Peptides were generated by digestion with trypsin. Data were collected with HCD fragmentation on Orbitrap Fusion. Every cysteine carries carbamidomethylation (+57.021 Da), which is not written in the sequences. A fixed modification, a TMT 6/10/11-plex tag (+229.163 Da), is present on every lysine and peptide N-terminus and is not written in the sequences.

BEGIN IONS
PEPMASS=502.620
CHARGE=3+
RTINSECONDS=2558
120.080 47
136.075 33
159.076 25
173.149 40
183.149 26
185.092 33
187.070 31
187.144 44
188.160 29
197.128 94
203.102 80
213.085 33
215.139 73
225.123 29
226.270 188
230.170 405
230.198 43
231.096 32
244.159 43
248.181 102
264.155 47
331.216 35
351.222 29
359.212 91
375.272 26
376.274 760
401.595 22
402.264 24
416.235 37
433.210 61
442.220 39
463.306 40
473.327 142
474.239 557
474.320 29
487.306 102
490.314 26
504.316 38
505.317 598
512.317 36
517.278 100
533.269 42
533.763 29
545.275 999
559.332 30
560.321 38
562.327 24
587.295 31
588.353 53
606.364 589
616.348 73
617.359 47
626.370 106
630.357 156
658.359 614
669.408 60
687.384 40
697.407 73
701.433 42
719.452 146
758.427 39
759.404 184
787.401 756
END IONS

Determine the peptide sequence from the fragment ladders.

With a charge of 3+, the precursor at m/z 502.620 amounts to 1504.838 Da as a neutral molecule.

y series, read from the C-terminus, beginning at water plus a proton (19.018):
y1 376.274: +357.256 = K(+229.16)
y2 505.317: +129.043 = E
y3 606.364: +101.047 = T
y4 719.452: +113.088 = L/I
Going from the last y ion to the whole peptide (MH+): 786.39 = an open gap

In the b series, reading runs from the N-terminus and begins at a proton (1.007):
b1 359.212: +358.205 = E with the terminal +229.16
b2 474.239: +115.027 = D
b3 545.275: +71.036 = A
b4 658.359: +113.084 = L/I
b5 787.401: +129.042 = E

matched_peptide = EDALELTEK; calculated_mass = 1504.839 Da. The steps do not tell L from I, so the letters chosen there are not shown by the ladders.

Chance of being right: 99%
Annotated peaks:
545.275,b3
376.274,y1
787.401,b5
658.359,b4
505.317,y2
606.364,y3
474.239,b2
230.170,tag ion
759.404,a5
719.452,y4
487.306,y2-18
517.278,a3
197.128,internal LT-18
359.212,b1
203.102,internal TE-28
215.139,internal LT
588.353,y3-18
187.144,internal LT-28
244.159,y2-18^2
701.433,y4-18
416.235,y5-17^2
331.216,a1
213.085,internal TE-18
231.096,internal TE
187.070,internal DA
351.222,y4-18^2
159.076,internal DA-28